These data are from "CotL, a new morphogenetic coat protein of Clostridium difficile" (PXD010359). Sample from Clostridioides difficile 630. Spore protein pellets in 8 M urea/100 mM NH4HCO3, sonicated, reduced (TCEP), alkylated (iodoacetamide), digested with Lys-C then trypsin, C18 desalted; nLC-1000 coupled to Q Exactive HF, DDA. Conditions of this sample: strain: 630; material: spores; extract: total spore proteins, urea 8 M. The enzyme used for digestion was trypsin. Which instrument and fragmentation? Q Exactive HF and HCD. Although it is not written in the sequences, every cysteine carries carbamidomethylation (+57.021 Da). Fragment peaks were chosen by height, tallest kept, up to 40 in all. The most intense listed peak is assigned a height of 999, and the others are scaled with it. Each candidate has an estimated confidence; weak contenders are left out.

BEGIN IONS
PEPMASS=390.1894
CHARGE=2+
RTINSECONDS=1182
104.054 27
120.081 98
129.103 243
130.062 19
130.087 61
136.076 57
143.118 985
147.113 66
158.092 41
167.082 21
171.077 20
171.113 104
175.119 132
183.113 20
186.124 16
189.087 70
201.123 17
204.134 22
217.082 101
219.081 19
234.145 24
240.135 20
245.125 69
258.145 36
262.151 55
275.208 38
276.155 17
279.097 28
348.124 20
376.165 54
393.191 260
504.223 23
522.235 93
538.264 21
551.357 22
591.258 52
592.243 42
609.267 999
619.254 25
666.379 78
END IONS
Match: GISEMSR
Est. probability: 0.99
Lower-ranked matches: none in contention
Precursor mass error: -0.1 ppm | Share of listed intensity explained: 79% | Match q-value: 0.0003 | From protein: Glycerol-3-phosphate dehydrogenase [NAD(P)+] (gpsA, Q182W5) | Measured neutral mass: 778.364 Da | Residues whose order the peaks leave open: G1-I2
Interpreted peaks:
- 175.119: y1+
- 262.151: y2+
- 393.191: y3+
- 522.235: y4+
- 609.267: y5+
- 171.113: b2+
- 258.145: b3+
- 158.092: y1-NH3+
- 245.125: y2-NH3+
- 376.165: y3-NH3+
- 504.223: y4-H2O+
- 591.258: y5-H2O+
- 592.243: y5-NH3+
- 240.135: b3-H2O+
- 143.118: a2+
- 183.113: internal IS-H2O
- 189.087: internal SE-CO
- 201.123: internal IS
- 217.082: internal SE
- 219.081: internal MS
- 348.124: internal SEM
- 104.054: immonium M